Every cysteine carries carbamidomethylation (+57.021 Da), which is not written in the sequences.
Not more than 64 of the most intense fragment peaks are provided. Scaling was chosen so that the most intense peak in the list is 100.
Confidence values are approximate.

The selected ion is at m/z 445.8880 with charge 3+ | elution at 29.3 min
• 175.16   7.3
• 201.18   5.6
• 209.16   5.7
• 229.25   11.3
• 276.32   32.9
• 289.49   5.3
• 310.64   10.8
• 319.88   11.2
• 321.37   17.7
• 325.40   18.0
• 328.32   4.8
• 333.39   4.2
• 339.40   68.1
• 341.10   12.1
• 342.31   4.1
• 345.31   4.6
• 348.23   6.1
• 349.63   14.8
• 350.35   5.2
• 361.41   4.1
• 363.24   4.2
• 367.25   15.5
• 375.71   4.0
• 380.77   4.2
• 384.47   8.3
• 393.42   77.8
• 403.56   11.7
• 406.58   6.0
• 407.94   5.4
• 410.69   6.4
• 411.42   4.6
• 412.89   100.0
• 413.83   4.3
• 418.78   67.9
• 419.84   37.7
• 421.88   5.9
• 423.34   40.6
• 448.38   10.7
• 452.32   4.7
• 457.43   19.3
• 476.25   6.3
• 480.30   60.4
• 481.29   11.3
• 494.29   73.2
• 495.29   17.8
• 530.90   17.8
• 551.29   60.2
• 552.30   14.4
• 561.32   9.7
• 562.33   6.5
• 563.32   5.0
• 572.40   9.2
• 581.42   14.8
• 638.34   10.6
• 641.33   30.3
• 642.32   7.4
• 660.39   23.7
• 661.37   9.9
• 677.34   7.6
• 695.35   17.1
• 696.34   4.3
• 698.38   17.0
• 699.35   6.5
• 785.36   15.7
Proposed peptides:
1. HASAIASGM[Oxidation]AFTR	fairly high, 90%
Calculated monoisotopic mass: 1334.6401 Da; Bond coverage: 10 of 12; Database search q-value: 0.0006; Species: Pseudomonas putida; Observed mass: 1334.642 Da; Order not fixed by the main ion series: H1-A2, S3-A4
Fragment ions: 175.16 [y(1) +R] | 423.34 [y(3) +FT] | 494.29 [y(4) +A] | 641.33 [y(5) +M[Oxidation]] | 321.37 [y(5) 2+] | 698.38 [y(6) +G] | 349.63 [y(6) 2+] | 785.36 [y(7) +S] | 393.42 [y(7) 2+] | 209.16 [b(2) +HA] | 367.25 [b(4) +SA] | 480.30 [b(5) +I] | 551.29 [b(6) +A] | 638.34 [b(7) +S] | 319.88 [b(7) 2+] | 695.35 [b(8) +G] | 348.23 [b(8) 2+] | 421.88 [b(9) 2+ +M[Oxidation]] | 457.43 [b(10) 2+ +A] | 530.90 [b(11) 2+ +F] | 581.42 [b(12) 2+ +T] | 310.64 [b(7)-H2O 2+] | 677.34 [b(8)-H2O] | 339.40 [b(8)-H2O 2+] | 412.89 [b(9)-H2O 2+] | 448.38 [b(10)-H2O 2+] | 572.40 [b(12)-H2O 2+] | 452.32 [a(5)] | 276.32 [b(6) 2+ or y(2)] | 481.29 [b(5) isotope] | 495.29 [y(4) isotope] | 552.30 [b(6) isotope] | 642.32 [y(5) isotope] | 696.34 [b(8) isotope] | 699.35 [y(6) isotope]

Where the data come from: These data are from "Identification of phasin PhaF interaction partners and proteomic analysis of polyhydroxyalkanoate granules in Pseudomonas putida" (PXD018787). Sample from Pseudomonas putida KT2440. Conditions of this sample: strain: KT2440; material: PHA granules; medium: M63 nitrogen-limited minimal medium with 15 mM sodium octanoate; time: 24 hours; extract: sucrose gradient granule isolation. Peptides were generated by digestion with trypsin. For these measurements the instrument was LTQ Orbitrap Velos and fragmentation was done by CID. Low-resolution MS/MS; allow 0.5 m/z on fragment masses.